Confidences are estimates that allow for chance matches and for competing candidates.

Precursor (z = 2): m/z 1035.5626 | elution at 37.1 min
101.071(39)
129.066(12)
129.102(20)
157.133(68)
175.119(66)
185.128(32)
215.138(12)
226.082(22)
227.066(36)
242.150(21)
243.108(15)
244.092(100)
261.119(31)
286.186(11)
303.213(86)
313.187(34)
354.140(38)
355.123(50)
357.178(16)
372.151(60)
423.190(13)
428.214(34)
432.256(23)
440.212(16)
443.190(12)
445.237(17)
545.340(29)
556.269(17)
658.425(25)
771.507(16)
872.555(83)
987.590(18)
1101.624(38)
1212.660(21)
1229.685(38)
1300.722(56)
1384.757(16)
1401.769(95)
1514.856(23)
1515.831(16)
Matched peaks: immonium Q (101.071) | a2 (157.133) | y1 (175.119) | b2 (185.128) | int IT (215.138) | int IQ (242.150) | int QN (243.108) | int QD (244.092) | y2-NH3 (286.186) | y2 (303.213) | b3 (313.187) | int IQD (357.178) | int QDQ (372.151) | b4 (428.214) | y3 (432.256) | y4 (545.340) | b5 (556.269) | y5 (658.425) | y6 (771.507) | y7 (872.555) | y8 (987.590) | y9 (1101.624) | y10-NH3 (1212.660) | y10 (1229.685) | y11 (1300.722) | y12 (1401.769) | y13 (1514.856)
Suggested sequence: AIQDQITAQNDTLLLEKR - very strong
Modifications: none | Chemical formula: C88H152N26O31 | Theoretical neutral mass: 2069.1117 Da

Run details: Sample details: run type: standard. MS2 fragmentation method: HCD. Source: synthetic peptides.